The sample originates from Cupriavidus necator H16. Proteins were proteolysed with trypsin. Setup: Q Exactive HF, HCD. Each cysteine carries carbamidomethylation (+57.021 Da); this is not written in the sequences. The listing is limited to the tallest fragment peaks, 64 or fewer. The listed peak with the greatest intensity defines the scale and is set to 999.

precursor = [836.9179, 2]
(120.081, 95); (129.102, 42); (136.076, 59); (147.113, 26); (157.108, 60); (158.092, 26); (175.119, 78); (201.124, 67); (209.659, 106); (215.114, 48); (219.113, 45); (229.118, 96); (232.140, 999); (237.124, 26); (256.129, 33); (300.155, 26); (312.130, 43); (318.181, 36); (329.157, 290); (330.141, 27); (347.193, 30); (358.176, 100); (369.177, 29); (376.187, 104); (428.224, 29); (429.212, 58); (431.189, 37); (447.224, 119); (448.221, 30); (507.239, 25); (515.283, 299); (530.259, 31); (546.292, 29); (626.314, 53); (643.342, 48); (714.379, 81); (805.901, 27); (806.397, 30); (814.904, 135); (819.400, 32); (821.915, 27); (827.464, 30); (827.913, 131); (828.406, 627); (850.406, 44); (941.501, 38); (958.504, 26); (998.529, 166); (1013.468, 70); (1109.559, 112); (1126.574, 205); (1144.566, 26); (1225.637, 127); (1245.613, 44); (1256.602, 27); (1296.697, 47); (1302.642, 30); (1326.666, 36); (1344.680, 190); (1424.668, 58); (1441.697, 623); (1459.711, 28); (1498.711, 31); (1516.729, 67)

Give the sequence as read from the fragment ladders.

The 2+ precursor ion, m/z 836.9179, has neutral mass 1671.821 Da.

The y ions, taken from the C-terminus, build up from water plus a proton (19.018):
y1 175.119: +156.101 = R
y2 232.140: +57.021 = G
y 1144.566: +912.426 = a gap that this step does not resolve
y 1245.613: +101.047 = T
y 1344.680: +99.067 = V
y 1459.711: +115.031 = D
y 1516.729: +57.018 = G
From the last y ion up to MH+: 156.10 = R

Beginning at a proton (1.007), read the b ions from the N-terminus:
b 329.157: +328.150 = a gap that this step does not resolve
b 428.224: +99.067 = V
b 850.406: +422.182 = a gap that this step does not resolve
b 1013.468: +163.062 = Y
b 1326.666: +313.198 = a gap that this step does not resolve
b 1441.697: +115.031 = D
b 1498.711: +57.014 = G
End of the b ladder to MH+ - H2O: 156.11 = R

Across the two ladders, b 850.406 to the complement of y 1144.566: 321.14 = a gap that this step does not resolve

Combined: RGDVT[321.14 Da]Y[313.198 Da]DGR. These steps give only the mass of each gap.

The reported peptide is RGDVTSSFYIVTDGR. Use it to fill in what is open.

Gap 321.14 -> SSF (321.132)
Gap 313.198 -> IVT (313.200)
Its calculated mass is 1671.822 Da, and the precursor gives 1671.821.

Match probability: 99%
Peak annotations: imm(F) 120.081, imm(Y) 136.076, y1-H2O 157.108, y1-NH3 158.092, y1 175.119, internal-VT 201.124, y2-NH3 215.114, y2 232.140, b3-NH3 312.130, b3 329.157, y3-NH3 330.141, b4 428.224, y4-NH3 431.189, b9++ 507.239, y5-NH3 530.259, y6-NH3 643.342, precursor-H2O++ 827.913, precursor-NH3++ 828.406, b8 850.406, b9 1013.468, y10 1144.566, y11 1245.613, b12 1326.666, y12 1344.680, b13-NH3 1424.668, b13 1441.697, y13 1459.711, b14 1498.711, y14 1516.729
Likely interfering peptide: EVFAVQGNLAQPAAEK (2+, m/z 836.44): y1 147.113, b2 229.118, y3 347.193, b3 376.187, b4 447.224, y5 515.283, b5 546.292, y7 714.379, y8 827.464, y9 941.501, b9 958.504, y10 998.529, y13 1296.697